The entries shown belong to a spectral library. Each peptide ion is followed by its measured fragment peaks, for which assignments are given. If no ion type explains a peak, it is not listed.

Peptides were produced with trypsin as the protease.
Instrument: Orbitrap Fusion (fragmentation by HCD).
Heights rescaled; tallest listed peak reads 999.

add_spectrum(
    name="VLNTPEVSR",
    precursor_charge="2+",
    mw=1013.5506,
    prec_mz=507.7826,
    mass=[175.119,185.165,188.103,213.160,216.098,227.102,228.134,294.161,361.219,392.702,570.289,587.316,688.363,784.396,802.406,915.493],
    rel=[245,836,142,295,97,120,104,162,135,122,109,869,280,165,999,115],
    ion=["y1","a2","int(NT-CO)","b2","int(NT)","int(PE)","int(LN)","y5²⁺","y3","y7-H2O²⁺","y5-NH3","y5","y6","y7-H2O","y7","y8"]
)
Posterior probability: 0.99

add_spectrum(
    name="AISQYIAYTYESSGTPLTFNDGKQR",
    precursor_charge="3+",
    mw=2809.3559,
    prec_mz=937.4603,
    mass=[157.134,185.129,216.098,237.124,265.118,292.129,336.156,362.135,379.161,380.145,488.294,545.275,563.282,588.311,588.809,603.323,688.329,717.363,864.431,965.481,1078.554,1175.616,1276.675,1333.682,1334.681,1420.724,1507.751,1508.744,1636.789,1637.781],
    rel=[533,305,416,112,116,107,183,121,318,135,688,101,264,106,130,278,106,142,212,127,138,999,108,140,192,121,230,379,142,176],
    ion=["a2","b2","int(SQ)","int(YT-CO)","int(YT)","int(QY)","int(AYT)","int(YES-H2O)","int(SQY)","int(YES)","y4","b5-H2O","b5","y10²⁺","y10²⁺ 13C","y5","int(PLTFND)","y6","y7","y8","y9","y10","y11","y12","y12 13C","y13","y14","y14 13C","y15","y15 13C"]
)
Posterior probability: 0.99